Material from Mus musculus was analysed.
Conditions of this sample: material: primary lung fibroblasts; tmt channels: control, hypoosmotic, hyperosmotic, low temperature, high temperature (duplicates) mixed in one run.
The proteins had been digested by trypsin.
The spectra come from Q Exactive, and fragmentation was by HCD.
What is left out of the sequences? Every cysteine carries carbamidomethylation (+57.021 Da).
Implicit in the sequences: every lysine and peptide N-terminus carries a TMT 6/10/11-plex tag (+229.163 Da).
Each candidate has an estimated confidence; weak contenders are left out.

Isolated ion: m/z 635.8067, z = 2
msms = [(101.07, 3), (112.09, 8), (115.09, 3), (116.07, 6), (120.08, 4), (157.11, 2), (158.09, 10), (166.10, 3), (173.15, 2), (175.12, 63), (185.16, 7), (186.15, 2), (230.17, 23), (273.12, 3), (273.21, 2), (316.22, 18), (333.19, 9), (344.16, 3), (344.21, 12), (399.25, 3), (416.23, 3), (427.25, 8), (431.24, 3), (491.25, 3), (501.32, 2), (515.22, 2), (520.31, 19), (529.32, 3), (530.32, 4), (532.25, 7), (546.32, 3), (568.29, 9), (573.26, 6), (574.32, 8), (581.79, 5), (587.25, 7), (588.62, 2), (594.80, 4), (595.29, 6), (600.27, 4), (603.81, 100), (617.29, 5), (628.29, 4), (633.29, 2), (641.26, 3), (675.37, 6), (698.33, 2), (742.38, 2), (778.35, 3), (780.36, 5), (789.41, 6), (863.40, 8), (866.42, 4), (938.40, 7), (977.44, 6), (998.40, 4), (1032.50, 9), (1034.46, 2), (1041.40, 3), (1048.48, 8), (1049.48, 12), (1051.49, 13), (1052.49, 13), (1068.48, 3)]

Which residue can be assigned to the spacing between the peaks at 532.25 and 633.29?
Gap of 101.04 observed, consistent with residue mass 101.05 for threonine (T).

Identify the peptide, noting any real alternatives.
- NM[Oxidation]FTNQDR 0.99

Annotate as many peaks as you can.
603.81 precursor-CH4SO²⁺; 175.12 y1; 230.17 cleaved tag; 316.22 a1; 344.21 b1; 158.09 y1-NH3; 1032.50 b7-CH4SO; 574.32 b3-CH4SO; 112.09 imm. R-NH3; 427.25 b2-CH4SO; 863.40 y7-CH4SO; 532.25 y4; 789.41 b5-CH4SO; 675.37 b4-CH4SO; 780.36 y6; 120.08 imm. F; 344.16 int(TNQ); 101.07 imm. Q; 491.25 b2; 273.12 y2-NH3; 633.29 y5; 515.22 y4-NH3; 157.11 y1-H2O

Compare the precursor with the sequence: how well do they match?
m/z calculated: 635.8060. Resulting error: +1.1 ppm.

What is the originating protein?
Peptidyl-prolyl cis-trans isomerase FKBP9 (Fkbp9, Q9Z247), residues 540 to 547.